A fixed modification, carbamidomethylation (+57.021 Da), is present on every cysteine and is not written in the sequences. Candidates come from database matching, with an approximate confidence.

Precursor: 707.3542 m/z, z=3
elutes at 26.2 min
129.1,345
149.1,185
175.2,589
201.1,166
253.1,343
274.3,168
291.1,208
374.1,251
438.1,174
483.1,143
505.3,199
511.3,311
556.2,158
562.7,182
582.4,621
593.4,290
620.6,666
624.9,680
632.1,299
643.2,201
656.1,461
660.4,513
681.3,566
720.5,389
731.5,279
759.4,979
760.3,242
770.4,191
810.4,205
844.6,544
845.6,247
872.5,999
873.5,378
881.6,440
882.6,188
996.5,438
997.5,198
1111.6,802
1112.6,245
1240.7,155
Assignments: y1 +R at 175.2, y3 +AQ at 374.1, y4 +H at 511.3, y5 +A at 582.4, y7 +EV at 810.4, y8 +A at 881.6, y9 +D at 996.5, y10 +D at 1111.6, y10^2 at 556.2, y11^2 +H at 624.9, b5^2 at 274.3, b6 +L at 660.4, b7 +V at 759.4, b8 +I at 872.5, b9^2 +H at 505.3, b10^2 +D at 562.7, b11^2 +D at 620.6, b12^2 +A at 656.1, b13^2 +E at 720.5, y6 or y12^2 at 681.3, b7 iso1 at 760.3, b8 iso1 at 873.5, y8 iso1 at 882.6, y9 iso1 at 997.5, y10 iso1 at 1112.6
Proposed peptide: TRDSSLVIHDDAEVAHAQR - 0.99
Modified residues: none
Molecular formula: C87H142N30O32
Precursor mass error: +0.1 ppm
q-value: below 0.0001
Taxon: Mycolicibacterium smegmatis
Observed mass: 2119.041 Da
Order not fixed by the main ion series: T1-S5, A17-Q18

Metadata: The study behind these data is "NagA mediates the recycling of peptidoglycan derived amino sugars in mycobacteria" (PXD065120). The analysed material came from Mycolicibacterium smegmatis. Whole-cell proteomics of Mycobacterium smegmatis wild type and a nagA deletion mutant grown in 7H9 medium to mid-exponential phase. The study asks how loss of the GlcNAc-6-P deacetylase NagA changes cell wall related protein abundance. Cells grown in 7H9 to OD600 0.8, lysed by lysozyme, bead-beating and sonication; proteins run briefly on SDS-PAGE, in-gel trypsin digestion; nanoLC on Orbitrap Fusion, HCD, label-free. The sample: material: whole cells; medium: Middlebrook 7H9; time: mid-exponential phase (OD600 0.8); genotype: wild type. Peptides were produced with trypsin as the protease. Spectrometer: Orbitrap Fusion. Low-resolution MS/MS; allow 0.5 m/z on fragment masses.